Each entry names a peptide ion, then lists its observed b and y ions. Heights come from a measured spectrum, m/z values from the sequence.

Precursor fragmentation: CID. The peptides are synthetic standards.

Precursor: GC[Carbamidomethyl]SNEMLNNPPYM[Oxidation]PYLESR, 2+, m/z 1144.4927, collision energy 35
1) 391.194/3 <y3>
2) 504.278/3 <y4>
3) 548.177/2 <b5>
4) 634.803/3 <y10++>
5) 667.341/1 <y5>
6) 679.217/2 <b6>
7) 764.394/43 <y6>
8) 792.302/4 <b7>
9) 906.344/4 <b8>
10) 911.429/12 <y7>
11) 992.451/1 <y16++>
12) 1020.387/23 <b9>
13) 1035.967/2 <y17++>
14) 1074.492/2 <y8>
15) 1117.440/4 <b10>
16) 1171.545/11 <y9>
17) 1268.598/100 <y10>
18) 1377.556/4 <b12>
19) 1382.641/15 <y11>
20) 1496.684/11 <y12>
21) 1524.592/11 <b13>
22) 1609.768/4 <y13>
23) 1740.808/1 <y14>
24) 1897.792/1 <b16>

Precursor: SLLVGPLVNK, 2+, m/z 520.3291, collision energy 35
1) 201.123/18 <b2>
2) 261.156/16 <y2>
3) 314.207/46 <b3>
4) 360.224/4 <y3>
5) 413.276/49 <b4>
6) 420.271/34 <y8++>
7) 470.297/20 <b5>
8) 476.813/2 <y9++>
9) 570.361/31 <y5>
10) 627.382/100 <y6>
11) 680.434/3 <b7>
12) 726.451/51 <y7>
13) 779.503/15 <b8>
14) 839.535/26 <y8>
15) 893.545/4 <b9>

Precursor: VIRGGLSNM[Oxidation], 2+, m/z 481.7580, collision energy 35
1) 166.053/44 <y1>
2) 213.160/16 <b2>
3) 280.096/40 <y2>
4) 367.128/79 <y3>
5) 369.261/63 <b3>
6) 399.235/2 <b8++>
7) 426.282/7 <b4>
8) 432.224/12 <y8++>
9) 537.234/2 <y5>
10) 594.255/47 <y6>
11) 596.388/100 <b6>
12) 683.420/67 <b7>
13) 750.356/70 <y7>
14) 797.463/93 <b8>

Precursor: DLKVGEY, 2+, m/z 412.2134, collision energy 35
1) 182.081/20 <y1>
2) 229.118/32 <b2>
3) 311.124/1 <y2>
4) 321.676/1 <b6++>
5) 354.700/2 <y6++>
6) 357.213/7 <b3>
7) 368.145/5 <y3>
8) 456.282/7 <b4>
9) 467.214/23 <y4>
10) 513.303/2 <b5>
11) 595.309/100 <y5>
12) 642.346/30 <b6>

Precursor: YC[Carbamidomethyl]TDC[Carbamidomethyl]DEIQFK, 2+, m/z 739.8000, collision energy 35
1) 294.181/11 <y2>
2) 324.101/31 <b2>
3) 422.240/15 <y3>
4) 425.149/5 <b3>
5) 470.216/3 <y7++>
6) 535.324/14 <y4>
7) 540.176/11 <b4>
8) 578.253/2 <y9++>
9) 658.268/19 <y10++>
10) 664.366/12 <y5>
11) 700.207/4 <b5>
12) 779.393/11 <y6>
13) 815.233/7 <b6>
14) 939.424/22 <y7>
15) 944.276/5 <b7>
16) 1054.451/31 <y8>
17) 1057.360/10 <b8>
18) 1155.499/100 <y9>
19) 1185.419/10 <b9>
20) 1315.529/2 <y10>
21) 1332.487/7 <b10>

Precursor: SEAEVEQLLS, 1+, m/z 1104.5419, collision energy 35
1) 589.319/2 <y5>
2) 645.273/3 <b6>
3) 688.388/1 <y6>
4) 773.331/7 <b7>
5) 886.415/51 <b8>
6) 888.467/3 <y8>
7) 999.499/100 <b9>

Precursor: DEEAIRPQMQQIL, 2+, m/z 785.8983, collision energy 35
1) 445.157/8 <b4>
2) 501.303/4 <y4>
3) 558.241/12 <b5>
4) 599.342/4 <y10++>
5) 632.344/4 <y5>
6) 663.809/52 <b11++>
7) 714.342/32 <b6>
8) 720.351/100 <b12++>
9) 728.385/40 <y12++>
10) 760.402/4 <y6>
11) 857.455/28 <y7>
12) 939.453/8 <b8>
13) 1013.556/20 <y8>
14) 1070.494/8 <b9>
15) 1198.552/8 <b10>
16) 1326.720/8 <y11>